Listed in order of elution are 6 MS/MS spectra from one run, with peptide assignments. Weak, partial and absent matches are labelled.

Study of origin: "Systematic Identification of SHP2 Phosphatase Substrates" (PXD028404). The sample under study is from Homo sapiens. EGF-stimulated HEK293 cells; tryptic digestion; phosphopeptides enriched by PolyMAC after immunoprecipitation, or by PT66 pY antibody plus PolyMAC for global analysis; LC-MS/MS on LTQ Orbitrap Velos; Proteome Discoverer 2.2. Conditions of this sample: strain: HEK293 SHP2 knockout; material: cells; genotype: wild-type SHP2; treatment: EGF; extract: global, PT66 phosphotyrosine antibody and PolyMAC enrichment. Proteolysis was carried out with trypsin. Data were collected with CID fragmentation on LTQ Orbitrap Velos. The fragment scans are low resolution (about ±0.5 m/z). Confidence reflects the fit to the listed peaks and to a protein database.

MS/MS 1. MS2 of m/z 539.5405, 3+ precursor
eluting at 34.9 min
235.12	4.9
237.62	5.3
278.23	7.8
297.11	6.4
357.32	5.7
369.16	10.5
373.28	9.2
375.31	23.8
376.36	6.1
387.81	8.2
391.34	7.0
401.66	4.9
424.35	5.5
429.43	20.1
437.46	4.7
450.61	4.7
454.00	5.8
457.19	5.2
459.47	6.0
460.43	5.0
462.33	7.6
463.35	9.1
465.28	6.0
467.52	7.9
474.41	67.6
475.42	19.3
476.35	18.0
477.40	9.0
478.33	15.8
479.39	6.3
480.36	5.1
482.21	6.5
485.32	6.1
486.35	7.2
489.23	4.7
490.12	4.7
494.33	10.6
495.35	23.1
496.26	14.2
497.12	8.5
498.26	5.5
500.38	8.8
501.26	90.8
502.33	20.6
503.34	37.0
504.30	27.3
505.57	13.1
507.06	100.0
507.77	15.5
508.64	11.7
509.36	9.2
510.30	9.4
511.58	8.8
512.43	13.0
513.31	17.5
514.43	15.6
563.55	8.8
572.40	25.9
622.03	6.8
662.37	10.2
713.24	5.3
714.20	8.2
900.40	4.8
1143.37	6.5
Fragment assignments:
m/z 375.31: y3 +VTR
m/z 474.41: y4 +V
m/z 387.81: y6++ +GY(ph)
m/z 478.33: y7++ +T(ph)
m/z 662.37: b6
m/z 900.40: b8 +T(ph)G
m/z 1143.37: b9 +Y(ph)
m/z 572.40: b9++
m/z 357.32: y3-H2O
m/z 429.43: y7-H3PO4++
m/z 297.11: b3-H2O
m/z 513.31: b5-H2O
m/z 373.28: b7-H3PO4++
m/z 401.66: b8-H3PO4++
m/z 503.34: a5
m/z 507.06: prec-H3PO4+++
m/z 376.36: y3 13C
m/z 475.42: y4 13C
Sequence: QADSEMT(ph)GY(ph)VVTR
Posterior probability: 95%
Other possibilities: QADS(ph)EMTGY(ph)VVTR, probability 5%
Positional isomers that this scan does not fully resolve.
Theoretical neutral mass: 1615.5991 Da

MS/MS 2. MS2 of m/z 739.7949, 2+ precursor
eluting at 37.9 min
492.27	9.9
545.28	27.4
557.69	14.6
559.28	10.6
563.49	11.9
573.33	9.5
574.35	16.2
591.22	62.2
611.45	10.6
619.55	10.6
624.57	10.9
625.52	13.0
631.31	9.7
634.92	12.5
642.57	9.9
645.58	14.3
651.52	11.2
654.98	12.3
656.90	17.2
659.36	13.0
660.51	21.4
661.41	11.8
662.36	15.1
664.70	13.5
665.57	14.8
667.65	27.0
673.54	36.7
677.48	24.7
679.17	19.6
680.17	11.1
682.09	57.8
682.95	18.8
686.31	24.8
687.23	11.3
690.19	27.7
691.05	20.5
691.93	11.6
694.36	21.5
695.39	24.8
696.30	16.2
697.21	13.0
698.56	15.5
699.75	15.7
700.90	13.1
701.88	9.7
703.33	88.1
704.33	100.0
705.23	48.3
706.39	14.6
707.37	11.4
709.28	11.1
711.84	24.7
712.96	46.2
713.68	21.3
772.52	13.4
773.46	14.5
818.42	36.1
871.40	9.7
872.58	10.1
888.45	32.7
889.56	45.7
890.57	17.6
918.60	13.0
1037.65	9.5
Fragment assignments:
m/z 591.22: y5
m/z 704.33: y6 +I
m/z 818.42: y7 +N
m/z 889.56: y8 +A
m/z 888.45: b8
m/z 686.31: y6-H2O
m/z 492.27: b5-H3PO4
m/z 871.40: b8-NH3 or y8-H2O
m/z 687.23: y6-H2O 13C
m/z 705.23: y6 13C
m/z 890.57: y8 13C
Sequence: SS(ph)TSFANIQENSN
Posterior probability: 30%
Other possibilities: SST(ph)SFANIQENSN, probability 20%; SSTS(ph)FANIQENSN, probability 20%; S(ph)STSFANIQENSN, probability 20%
Positional isomers that this scan does not fully resolve.

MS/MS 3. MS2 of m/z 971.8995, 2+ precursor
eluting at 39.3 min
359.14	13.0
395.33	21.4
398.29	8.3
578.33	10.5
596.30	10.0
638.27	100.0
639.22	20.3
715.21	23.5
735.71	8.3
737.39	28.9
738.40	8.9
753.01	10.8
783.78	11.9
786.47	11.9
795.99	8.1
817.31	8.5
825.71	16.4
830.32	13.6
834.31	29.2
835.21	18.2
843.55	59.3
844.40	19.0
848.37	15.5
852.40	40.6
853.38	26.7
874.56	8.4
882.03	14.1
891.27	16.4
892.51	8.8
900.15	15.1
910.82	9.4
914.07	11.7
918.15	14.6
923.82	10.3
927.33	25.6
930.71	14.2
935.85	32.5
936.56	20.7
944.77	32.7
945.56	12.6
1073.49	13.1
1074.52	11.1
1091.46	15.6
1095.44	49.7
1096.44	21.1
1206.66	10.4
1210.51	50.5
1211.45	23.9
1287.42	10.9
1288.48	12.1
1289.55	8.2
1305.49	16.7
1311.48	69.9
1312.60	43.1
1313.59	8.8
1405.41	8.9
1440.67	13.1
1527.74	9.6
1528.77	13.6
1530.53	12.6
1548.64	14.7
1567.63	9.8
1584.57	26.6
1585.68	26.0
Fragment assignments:
m/z 395.33: y3 +TFK
m/z 638.27: y4 +Y(ph)
m/z 737.39: y5 +V
m/z 852.40: y6 +D
m/z 1095.44: y8 +NE
m/z 1210.51: y9 +D
m/z 1311.48: y10 +T
m/z 1440.67: y11 +E
m/z 1527.74: y12 +S
m/z 1584.57: y13 +G
m/z 843.55: y14++ +T
m/z 900.15: y15++ +L
m/z 359.14: b4
m/z 848.37: b9
m/z 1091.46: b11 +NE
m/z 1305.49: b13 +DV
m/z 1548.64: b14 +Y(ph)
m/z 1567.63: y13-NH3
m/z 398.29: b5-H2O
m/z 830.32: b9-H2O
m/z 1073.49: b11-H2O
m/z 1288.48: b13-NH3
m/z 1530.53: b14-H2O
m/z 834.31: y6-H2O or y14-H2O++
m/z 639.22: y4 13C
m/z 738.40: y5 13C
m/z 853.38: y6 13C
m/z 1074.52: b11-H2O 13C
m/z 1096.44: y8 13C
m/z 1211.45: y9 13C
m/z 1289.55: b13-NH3 13C
m/z 1312.60: y10 13C
m/z 1585.68: y13 13C
Sequence: GSLTGSETDNEDVY(ph)TFK
Posterior probability: 99%
Theoretical neutral mass: 1941.7881 Da

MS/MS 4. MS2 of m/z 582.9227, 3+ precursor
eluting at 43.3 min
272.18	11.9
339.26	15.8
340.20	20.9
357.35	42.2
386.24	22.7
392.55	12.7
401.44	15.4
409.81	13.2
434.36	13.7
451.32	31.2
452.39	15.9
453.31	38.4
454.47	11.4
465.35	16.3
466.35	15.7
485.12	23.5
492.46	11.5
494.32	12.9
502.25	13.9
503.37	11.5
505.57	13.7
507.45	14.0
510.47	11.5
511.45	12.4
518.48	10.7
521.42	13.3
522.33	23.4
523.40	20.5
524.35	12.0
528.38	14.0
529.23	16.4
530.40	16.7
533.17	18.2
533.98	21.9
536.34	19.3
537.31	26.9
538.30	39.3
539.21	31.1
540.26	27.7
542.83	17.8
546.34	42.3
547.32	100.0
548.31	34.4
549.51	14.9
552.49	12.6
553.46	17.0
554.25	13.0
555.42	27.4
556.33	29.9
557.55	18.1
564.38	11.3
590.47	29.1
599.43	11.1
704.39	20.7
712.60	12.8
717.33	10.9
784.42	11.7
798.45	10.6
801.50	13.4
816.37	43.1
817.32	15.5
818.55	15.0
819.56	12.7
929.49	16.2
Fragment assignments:
m/z 272.18: y2 +PR
m/z 386.24: y3 +N
m/z 533.17: y4 +F
m/z 590.47: y5 +G
m/z 704.39: y6 +N
m/z 409.81: y7++ +N
m/z 717.33: b5
m/z 816.37: b6 +V
m/z 929.49: b7 +L
m/z 465.35: b7++
m/z 522.33: b8++ +N
m/z 817.32: b6 13C
Sequence: QETDY(ph)VLNNGFNPR
Posterior probability: 95%
Theoretical neutral mass: 1745.7410 Da

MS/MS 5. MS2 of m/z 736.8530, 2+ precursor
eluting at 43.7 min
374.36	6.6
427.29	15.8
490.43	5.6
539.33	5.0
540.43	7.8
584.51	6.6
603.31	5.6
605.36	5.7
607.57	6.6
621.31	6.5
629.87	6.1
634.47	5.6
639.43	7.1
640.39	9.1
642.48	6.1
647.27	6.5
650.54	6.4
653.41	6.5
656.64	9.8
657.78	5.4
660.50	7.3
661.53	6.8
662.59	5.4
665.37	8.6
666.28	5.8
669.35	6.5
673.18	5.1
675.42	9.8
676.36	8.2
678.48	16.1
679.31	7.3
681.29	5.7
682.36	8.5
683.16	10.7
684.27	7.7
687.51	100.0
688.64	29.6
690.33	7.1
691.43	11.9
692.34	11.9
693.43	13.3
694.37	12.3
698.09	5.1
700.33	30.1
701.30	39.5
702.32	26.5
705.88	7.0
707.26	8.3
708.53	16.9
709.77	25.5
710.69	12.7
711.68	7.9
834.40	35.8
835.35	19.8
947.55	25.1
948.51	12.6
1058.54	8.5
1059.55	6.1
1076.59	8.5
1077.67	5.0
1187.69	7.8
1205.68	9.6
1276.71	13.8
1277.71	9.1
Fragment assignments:
m/z 490.43: y4
m/z 834.40: y6 +TY(ph)
m/z 947.55: y7 +I
m/z 1076.59: y8 +E
m/z 1205.68: y9 +E
m/z 1276.71: y10 +A
m/z 687.51: y11++ +P
m/z 639.43: b6
m/z 1058.54: y8-H2O
m/z 1187.69: y9-H2O
m/z 621.31: b6-H2O
m/z 835.35: y6 13C
m/z 948.51: y7 13C
m/z 1077.67: y8 13C
m/z 1277.71: y10 13C
Sequence: VPAEEITY(ph)ETLK
Posterior probability: 95%
Theoretical neutral mass: 1471.6847 Da

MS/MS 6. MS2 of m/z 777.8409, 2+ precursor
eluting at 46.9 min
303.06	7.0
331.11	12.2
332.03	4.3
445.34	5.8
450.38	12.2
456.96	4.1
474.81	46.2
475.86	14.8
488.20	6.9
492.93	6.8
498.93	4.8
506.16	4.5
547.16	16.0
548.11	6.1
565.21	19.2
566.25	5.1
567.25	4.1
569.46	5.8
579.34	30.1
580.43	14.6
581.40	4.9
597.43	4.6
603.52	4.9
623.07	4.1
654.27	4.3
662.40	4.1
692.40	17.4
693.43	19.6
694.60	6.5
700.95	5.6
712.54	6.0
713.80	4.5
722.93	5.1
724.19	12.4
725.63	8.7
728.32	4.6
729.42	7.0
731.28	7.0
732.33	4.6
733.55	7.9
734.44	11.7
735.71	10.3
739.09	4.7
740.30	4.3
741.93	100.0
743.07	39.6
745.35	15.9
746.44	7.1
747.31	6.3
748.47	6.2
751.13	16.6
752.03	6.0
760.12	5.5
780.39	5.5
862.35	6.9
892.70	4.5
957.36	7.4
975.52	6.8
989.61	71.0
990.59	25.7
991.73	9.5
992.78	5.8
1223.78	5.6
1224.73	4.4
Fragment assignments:
m/z 597.43: y5
m/z 450.38: b4
m/z 565.21: b5 +D
m/z 662.40: b6 +P
m/z 733.55: b7 +A
m/z 579.34: y5-H2O
m/z 892.70: y9-H3PO4
m/z 547.16: b5-H2O
m/z 548.11: b5-H2O 13C
m/z 566.25: b5 13C
m/z 580.43: y5-H2O 13C
Sequence: KS(ph)PGDPAKPASS(ph)PR
Posterior probability: 80%
Other possibilities: KS(ph)PGDPAKPAS(ph)SPR, probability 20%
Positional isomers that this scan does not fully resolve.